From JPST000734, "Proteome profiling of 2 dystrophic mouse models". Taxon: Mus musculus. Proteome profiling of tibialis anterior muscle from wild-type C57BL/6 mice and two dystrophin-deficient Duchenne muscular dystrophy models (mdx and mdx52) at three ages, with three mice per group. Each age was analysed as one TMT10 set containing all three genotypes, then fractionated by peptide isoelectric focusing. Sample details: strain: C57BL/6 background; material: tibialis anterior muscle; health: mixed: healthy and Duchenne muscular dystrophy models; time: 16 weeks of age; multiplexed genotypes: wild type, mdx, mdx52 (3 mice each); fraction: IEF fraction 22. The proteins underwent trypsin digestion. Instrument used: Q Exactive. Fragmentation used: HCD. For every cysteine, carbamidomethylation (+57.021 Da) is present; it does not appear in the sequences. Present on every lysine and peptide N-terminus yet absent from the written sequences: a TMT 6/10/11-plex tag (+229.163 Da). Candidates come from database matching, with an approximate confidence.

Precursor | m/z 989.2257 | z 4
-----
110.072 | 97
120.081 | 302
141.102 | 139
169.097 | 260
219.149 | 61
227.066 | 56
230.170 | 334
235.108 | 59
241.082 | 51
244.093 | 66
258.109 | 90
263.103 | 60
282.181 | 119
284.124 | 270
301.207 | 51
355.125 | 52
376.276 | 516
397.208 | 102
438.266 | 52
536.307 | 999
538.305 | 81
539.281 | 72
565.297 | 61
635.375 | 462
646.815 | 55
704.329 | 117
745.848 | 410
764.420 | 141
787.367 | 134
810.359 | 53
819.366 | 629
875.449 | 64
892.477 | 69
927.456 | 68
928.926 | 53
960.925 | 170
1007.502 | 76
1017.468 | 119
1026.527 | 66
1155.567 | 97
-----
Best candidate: AHCLSEVEHD[-18.0106]TM[+15.9949]PADLPAIAADFVEDQEVCK
Match probability: 55%
Lower-ranked matches: AHCLSEVEHDT[-18.0106]M[+15.9949]PADLPAIAADFVEDQEVCK [35%]
The fragments leave the site open.
Protein match: Albumin (Alb, P07724) | Position in protein: 311-341 | Taxon: Mus musculus | Measured neutral mass: 3952.874 Da
Ion assignments under the best match: 110.07 -> imm(H), 120.08 -> imm(F), 141.10 -> int PA-CO, 169.10 -> int PA, 230.17 -> intact tag, 235.11 -> int DF-CO, 244.09 -> int DQ, 258.11 -> int QE, 263.10 -> int DF, 282.18 -> int LPA, 284.12 -> int PAD, 301.21 -> b1, 376.28 -> y1, 397.21 -> int PADL, 438.27 -> b2, 536.31 -> y2, 539.28 -> int PAIAAD, 565.30 -> int PADLPA, 635.38 -> y3, 646.82 -> b9(2+), 745.85 -> b11(2+), 764.42 -> y4, 810.36 -> b12-H2O(2+), 819.37 -> b12(2+), 875.45 -> y5-NH3, 892.48 -> y5, 927.46 -> b6, 960.93 -> b15(2+), 1007.50 -> y6, 1017.47 -> b16(2+), 1026.53 -> b7, 1155.57 -> b8